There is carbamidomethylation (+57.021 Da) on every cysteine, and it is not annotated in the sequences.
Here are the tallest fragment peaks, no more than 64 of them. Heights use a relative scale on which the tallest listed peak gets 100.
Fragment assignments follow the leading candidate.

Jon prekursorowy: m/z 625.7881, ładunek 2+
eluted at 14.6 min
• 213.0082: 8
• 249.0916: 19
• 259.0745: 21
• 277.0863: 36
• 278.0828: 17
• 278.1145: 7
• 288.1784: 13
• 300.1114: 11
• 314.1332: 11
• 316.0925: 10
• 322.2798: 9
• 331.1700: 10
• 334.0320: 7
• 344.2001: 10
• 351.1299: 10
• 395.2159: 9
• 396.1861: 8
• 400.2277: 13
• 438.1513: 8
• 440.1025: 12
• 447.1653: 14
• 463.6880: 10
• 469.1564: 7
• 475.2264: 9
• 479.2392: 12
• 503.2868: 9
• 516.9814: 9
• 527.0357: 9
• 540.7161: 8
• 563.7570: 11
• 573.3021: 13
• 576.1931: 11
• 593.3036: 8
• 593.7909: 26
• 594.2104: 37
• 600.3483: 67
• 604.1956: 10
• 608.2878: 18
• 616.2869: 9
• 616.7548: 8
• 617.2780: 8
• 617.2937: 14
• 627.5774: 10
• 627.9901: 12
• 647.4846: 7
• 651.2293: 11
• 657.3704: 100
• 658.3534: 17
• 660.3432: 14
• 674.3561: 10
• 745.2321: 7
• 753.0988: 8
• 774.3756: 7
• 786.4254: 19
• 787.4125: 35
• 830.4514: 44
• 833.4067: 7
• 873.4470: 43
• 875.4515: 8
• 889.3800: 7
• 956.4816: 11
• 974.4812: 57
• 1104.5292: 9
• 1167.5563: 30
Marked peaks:
600.3483  y6
657.3704  y7 +G
873.4470  y9 +SE
277.0863  b2 +M[Oxidation]E
594.2104  b5 +TSE
651.2293  b6 +G
956.4816  y10-H2O
479.2392  y10-NH3++
259.0745  b2-H2O
314.1332  b3-CH4SO
576.1931  b5-H2O
249.0916  a2
593.7909  p-CH4SO++
617.2780  p-NH3++
Best hit: M[Oxidation]ETSEGPASGLR
Confidence: very high, 99%
PTMs: oxidation on M1; Calculated monoisotopic mass: 1249.5609 Da; Share of listed intensity explained: 39%; Bond coverage: 4 of 11; Source protein: HTH cro/C1-type domain-containing protein (BruAb1_0291, Q57F90); Residues: 40-51; Precursor neutral mass: 1249.562 Da

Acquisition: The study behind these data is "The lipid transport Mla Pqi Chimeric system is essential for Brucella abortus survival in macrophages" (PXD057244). This sample is of Brucella abortus origin. Conditions of this sample: material: cell lysate; extract: Strep-tag affinity pull-down of MpcA (MagStrep XT beads). Proteolysis was carried out with trypsin. The instrument in this experiment was timsTOF Pro.